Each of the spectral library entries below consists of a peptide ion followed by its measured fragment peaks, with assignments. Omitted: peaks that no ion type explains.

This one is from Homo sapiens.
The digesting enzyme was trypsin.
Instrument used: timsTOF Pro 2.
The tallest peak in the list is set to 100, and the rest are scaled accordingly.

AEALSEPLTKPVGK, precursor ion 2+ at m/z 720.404
400.257 [6] "y(4)", 528.318 [7] "y(10)++", 573.285 [5] "a(6)", 583.279 [23] "b(6)-H2O", 601.274 [6] "b(6)"
611.860 [5] "y(12)-NH3++", 620.361 [16] "y(12)++", 629.394 [9] "y(6)", 676.381 [6] "y(13)-NH3++", 711.412 [8] "p-H2O++"
811.429 [8] "b(8)", 839.532 [61] "y(8)", 950.560 [6] "y(9)-H2O", 968.576 [15] "y(9)", 1037.597 [7] "y(10)-H2O"
1055.611 [29] "y(10)", 1168.681 [22] "y(11)", 1236.692 [3] "b(12)", 1239.722 [3] "y(12)", 1439.807 [100] "p"
Match confidence: 99%